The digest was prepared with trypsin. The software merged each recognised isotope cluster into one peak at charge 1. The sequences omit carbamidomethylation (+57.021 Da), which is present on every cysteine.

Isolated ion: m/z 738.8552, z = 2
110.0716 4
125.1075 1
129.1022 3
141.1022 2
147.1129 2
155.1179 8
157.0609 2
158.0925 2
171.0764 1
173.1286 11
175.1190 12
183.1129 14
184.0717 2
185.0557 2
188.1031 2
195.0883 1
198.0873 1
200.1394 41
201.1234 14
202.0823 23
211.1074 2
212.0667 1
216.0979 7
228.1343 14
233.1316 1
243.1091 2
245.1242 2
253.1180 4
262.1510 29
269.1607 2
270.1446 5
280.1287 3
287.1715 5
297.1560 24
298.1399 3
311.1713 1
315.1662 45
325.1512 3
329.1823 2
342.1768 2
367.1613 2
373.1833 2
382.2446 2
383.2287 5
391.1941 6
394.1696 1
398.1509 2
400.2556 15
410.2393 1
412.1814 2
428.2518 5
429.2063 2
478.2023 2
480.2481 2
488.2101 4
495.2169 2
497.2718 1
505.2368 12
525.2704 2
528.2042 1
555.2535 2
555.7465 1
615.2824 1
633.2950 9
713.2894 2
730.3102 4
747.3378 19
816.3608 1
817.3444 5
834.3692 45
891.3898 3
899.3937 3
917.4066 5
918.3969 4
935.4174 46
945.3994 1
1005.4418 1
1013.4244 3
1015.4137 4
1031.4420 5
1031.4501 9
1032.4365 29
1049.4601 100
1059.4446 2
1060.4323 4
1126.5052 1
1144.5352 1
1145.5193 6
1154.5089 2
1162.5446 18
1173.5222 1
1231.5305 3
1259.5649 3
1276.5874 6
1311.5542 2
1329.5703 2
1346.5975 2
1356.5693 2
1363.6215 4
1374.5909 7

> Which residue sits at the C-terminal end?
Arginine (R).

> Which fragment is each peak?
y(1)-NH3 158.0925; a(2) 173.1286; y(1) 175.1190; b(2)-H2O 183.1129; internal SN-H2O 184.0717; internal NT-CO 188.1031; internal NT-H2O 198.0873; internal NI-CO 200.1394; b(2) 201.1234; internal SN 202.0823; internal NT 216.0979; internal NI 228.1343; internal NQ 243.1091; y(2)-NH3 245.1242; y(2) 262.1510; a(3) 287.1715; b(3)-H2O 297.1560; b(3)-NH3 298.1399; internal INT-H2O 311.1713; b(3) 315.1662; internal INT 329.1823; internal NIN 342.1768; y(3)-H2O 373.1833; y(3) 391.1941; a(4) 400.2556; b(4)-H2O 410.2393; b(4) 428.2518; internal SNIN 429.2063; y(4)-NH3 488.2101; y(4) 505.2368; b(5)-NH3 525.2704; y(5)-H2O 615.2824; y(5) 633.2950; y(6)-NH3 730.3102; y(6) 747.3378; y(7)-H2O 816.3608; y(7)-NH3 817.3444; y(7) 834.3692; y(8)-H2O 917.4066; y(8)-NH3 918.3969; y(8) 935.4174; y(9)-H2O 1031.4501; y(9)-NH3 1032.4365; y(9) 1049.4601; y(10)-H2O 1144.5352; y(10)-NH3 1145.5193; y(10) 1162.5446; y(11)-NH3 1259.5649; y(11) 1276.5874; y(12)-NH3 1346.5975; y(12) 1363.6215

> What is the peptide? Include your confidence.
#1 LSNINTSNQNESR (prob. 99%)

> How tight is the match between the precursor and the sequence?
The theoretical m/z is 738.8555, which gives an error of -0.4 ppm.

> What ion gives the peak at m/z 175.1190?
Peak m/z 175.1190 -> y(1): the last residue (R), charge 1+.

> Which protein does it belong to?
E3 SUMO-protein ligase RanBP2 (LOC118263103, A0A9R0EG43, Spodoptera frugiperda), residues 2359 to 2371; it is shared, with other genes numbering 1.